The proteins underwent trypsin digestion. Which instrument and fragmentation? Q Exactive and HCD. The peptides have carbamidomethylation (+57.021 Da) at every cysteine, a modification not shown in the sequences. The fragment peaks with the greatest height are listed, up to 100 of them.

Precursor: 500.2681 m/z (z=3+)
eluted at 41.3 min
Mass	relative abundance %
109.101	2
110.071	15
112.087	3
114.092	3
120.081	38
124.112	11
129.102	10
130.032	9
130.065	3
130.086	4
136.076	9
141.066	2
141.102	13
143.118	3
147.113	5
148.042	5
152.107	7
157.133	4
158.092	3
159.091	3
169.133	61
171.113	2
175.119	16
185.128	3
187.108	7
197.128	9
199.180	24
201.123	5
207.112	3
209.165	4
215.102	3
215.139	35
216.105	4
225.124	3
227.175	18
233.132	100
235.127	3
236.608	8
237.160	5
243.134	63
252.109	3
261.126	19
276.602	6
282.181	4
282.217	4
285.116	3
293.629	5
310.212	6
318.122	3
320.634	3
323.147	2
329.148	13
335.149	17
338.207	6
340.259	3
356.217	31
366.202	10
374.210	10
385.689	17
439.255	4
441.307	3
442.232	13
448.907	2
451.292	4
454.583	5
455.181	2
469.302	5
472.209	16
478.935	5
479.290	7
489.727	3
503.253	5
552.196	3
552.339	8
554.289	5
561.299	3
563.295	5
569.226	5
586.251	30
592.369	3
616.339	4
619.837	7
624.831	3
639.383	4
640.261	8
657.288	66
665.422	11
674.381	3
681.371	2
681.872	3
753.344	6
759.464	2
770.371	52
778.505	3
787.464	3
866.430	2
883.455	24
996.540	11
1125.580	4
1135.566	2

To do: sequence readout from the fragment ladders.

The precursor m/z of 500.2681 at charge 3+ translates to a neutral mass of 1497.782 Da.

y series, read from the C-terminus, starting from water plus a proton (19.018):
y1 175.119: +156.101 = R
y2 335.149: +160.030 = C(+57.02)
y3 472.209: +137.060 = H
y4 586.251: +114.042 = N
y5 657.288: +71.037 = A
y6 770.371: +113.083 = L/I
y7 883.455: +113.084 = L/I
y8 996.540: +113.085 = L/I
y9 1125.580: +129.040 = E
From the final y ion to the whole peptide (MH+): 373.21 = residues left unassigned

b series, read from the N-terminus, beginning at a proton (1.007):
b2 261.126: +260.119 = a gap that could be L/I + M(+15.99), or P + Y
b3 374.210: +113.084 = L/I
b4 503.253: +129.043 = E
b5 616.339: +113.086 = L/I

Sequence with mass gaps: [gap 260.119]LELLLANHCR. Mass does not tell L from I, so L stands for either.

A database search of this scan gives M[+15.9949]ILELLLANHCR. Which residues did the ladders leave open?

The gap of 260.119 is M[+15.9949]I, calculated 260.119.
The peptide's calculated mass is 1497.780 Da.

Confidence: 99%
Ions assigned: Imm-H (110.071), Imm-R-NH3 (112.087), int LA-CO (157.133), y1-NH3 (158.092), y1 (175.119), int LA (185.128), b2-CH4SO (197.128), int IL-CO (199.180), int LE-CO (215.139), int LE-H2O (225.124), int IL (227.175), a2 (233.132), y3²⁺ (236.608), int LE (243.134), int NH (252.109), b2 (261.126), y4-NH3²⁺ (285.116), y4²⁺ (293.629), b3-CH4SO (310.212), y2-NH3 (318.122), y5-NH3²⁺ (320.634), int ANH (323.147), y5²⁺ (329.148), y2 (335.149), int ILE-H2O (338.207), int LLL (340.259), int ILE (356.217), b3 (374.210), y6²⁺ (385.689), b4-CH4SO (439.255), y7²⁺ (442.232), y3-NH3 (455.181), int ILEL (469.302), y3 (472.209), p-CH4SO³⁺ (478.935), b4 (503.253), b5-CH4SO (552.339), y9-H2O²⁺ (554.289), y9²⁺ (563.295), y4-NH3 (569.226), y4 (586.251), b5 (616.339), y10²⁺ (619.837), y5-NH3 (640.261), y5 (657.288), b6-CH4SO (665.422), y6-NH3 (753.344), y6 (770.371), b7-CH4SO (778.505), y7-NH3 (866.430), y7 (883.455), y8 (996.540), y9 (1125.580)